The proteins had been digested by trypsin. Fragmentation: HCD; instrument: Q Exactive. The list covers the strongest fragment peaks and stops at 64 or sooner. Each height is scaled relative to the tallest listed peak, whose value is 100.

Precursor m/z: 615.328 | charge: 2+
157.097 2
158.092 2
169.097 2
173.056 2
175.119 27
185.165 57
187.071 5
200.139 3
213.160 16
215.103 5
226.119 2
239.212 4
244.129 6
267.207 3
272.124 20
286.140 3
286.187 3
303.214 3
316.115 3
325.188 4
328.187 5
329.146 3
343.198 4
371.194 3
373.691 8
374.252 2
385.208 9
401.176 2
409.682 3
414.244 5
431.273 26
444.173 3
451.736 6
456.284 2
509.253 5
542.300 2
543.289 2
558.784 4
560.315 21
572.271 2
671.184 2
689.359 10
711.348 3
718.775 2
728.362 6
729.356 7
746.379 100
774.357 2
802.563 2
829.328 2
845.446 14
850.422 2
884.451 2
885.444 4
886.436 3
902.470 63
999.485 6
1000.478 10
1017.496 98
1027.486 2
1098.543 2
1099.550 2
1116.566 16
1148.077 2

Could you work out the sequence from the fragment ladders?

The precursor's neutral mass is 1228.641 Da, given m/z 615.328 and charge 2+.

The y series goes from the C-terminus, and its starting value is water plus a proton (19.018):
y1 175.119: +156.101 = R
y2 303.214: +128.095 = K
y3 374.252: +71.038 = A
y4 431.273: +57.021 = G
y5 560.315: +129.042 = E
y6 689.359: +129.044 = E
y7 746.379: +57.020 = G
y8 845.446: +99.067 = V
y9 902.470: +57.024 = G
y10 1017.496: +115.026 = D
y11 1116.566: +99.070 = V
Whole peptide (MH+) minus the last y ion: 113.08 = L/I

b series, N-terminal residue first, counted from a proton (1.007):
b2 213.160: +212.153 = tentatively L/I + V, order unknown
b3 328.187: +115.027 = D
b4 385.208: +57.021 = G

The matched peptide reads IVDGVGEEGAKR and has a calculated mass of 1228.641 Da. Telling L from I takes more than these masses.

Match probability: 0.99
Assigned peaks:
ion	m/z
y1	175.119
y2	303.214
y3	374.252
y4	431.273
y5	560.315
y6	689.359
y7	746.379
y7++	373.691
y8	845.446
y9	902.470
y9++	451.736
y10	1017.496
y10++	509.253
y11	1116.566
y11++	558.784
b2	213.160
b3	328.187
b4	385.208
y1-NH3	158.092
y2-NH3	286.187
y4-NH3	414.244
y5-H2O	542.300
y5-NH3	543.289
y7-H2O	728.362
y7-NH3	729.356
y9-H2O	884.451
y9-NH3	885.444
y10-H2O	999.485
y10-NH3	1000.478
a2	185.165
internal GV	157.097
internal DG	173.056
internal GE	187.071
internal AK	200.139
internal VD	215.103
internal VDG	272.124
internal VGE	286.140
internal GEE	316.115
internal DGVG	329.146
internal VDGV	371.194